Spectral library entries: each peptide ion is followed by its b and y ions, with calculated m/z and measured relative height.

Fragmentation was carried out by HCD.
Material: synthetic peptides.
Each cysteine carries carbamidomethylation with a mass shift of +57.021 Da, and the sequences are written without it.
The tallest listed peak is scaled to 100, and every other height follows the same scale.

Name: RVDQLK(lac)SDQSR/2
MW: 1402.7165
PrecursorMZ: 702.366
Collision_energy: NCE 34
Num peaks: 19
175.1190 36 y1
256.1768 4 b2
262.1510 4 y2
371.2037 93 b3
390.2096 100 y3
406.7349 3 b6^2+
499.2623 11 b4
592.2686 8 y5
612.3464 12 b5
792.3846 10 y6
812.4625 28 b6
899.4945 10 b7
905.4687 10 y7
1014.5214 97 b8
1033.5272 70 y8
1142.5801 9 b9
1148.5542 16 y9
1229.6121 14 b10
1247.6227 20 y10

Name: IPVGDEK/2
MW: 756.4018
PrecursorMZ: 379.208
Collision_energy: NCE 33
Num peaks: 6
147.1128 100 y1
211.1441 11 b2
276.1554 36 y2
310.2125 6 b3
367.2340 4 b4
482.2609 3 b5

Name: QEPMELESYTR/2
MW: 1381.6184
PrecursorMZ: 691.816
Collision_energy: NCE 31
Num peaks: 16
175.1190 41 y1
258.1085 27 b2
276.1666 8 y2
328.1559 19 y5^2+
355.1612 3 b3
439.2299 10 y3
449.2193 2 y7^2+
526.2620 18 y4
563.2659 30 y9^2+
655.3046 30 y5
768.3887 31 y6
857.3710 1 b7
897.4312 38 y7
1028.4717 15 y8
1125.5245 100 y9
1254.5671 1 y10

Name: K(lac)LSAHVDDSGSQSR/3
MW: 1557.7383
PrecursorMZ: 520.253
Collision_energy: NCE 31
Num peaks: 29
175.1190 52 y1
201.1234 13 b3^2+
262.1510 8 y2
305.1714 25 b5^2+
311.1512 5 y6^2+
314.2074 18 b2
354.7056 8 b6^2+
401.2395 15 b3
412.2191 5 b7^2+
469.7325 13 b8^2+
472.2766 11 b4
477.2416 24 y4
513.2485 4 b9^2+
534.2631 26 y5
544.2418 49 y10^2+
579.7603 21 y11^2+
621.2951 48 y6
623.2764 100 y12^2+
679.8184 33 y13^2+
708.4039 3 b6
736.3220 42 y7
823.4308 6 b7
851.3489 56 y8
938.4578 7 b8
950.4174 38 y9
1025.4899 1 b9
1082.5112 3 b10
1087.4763 2 y10
1158.5134 1 y11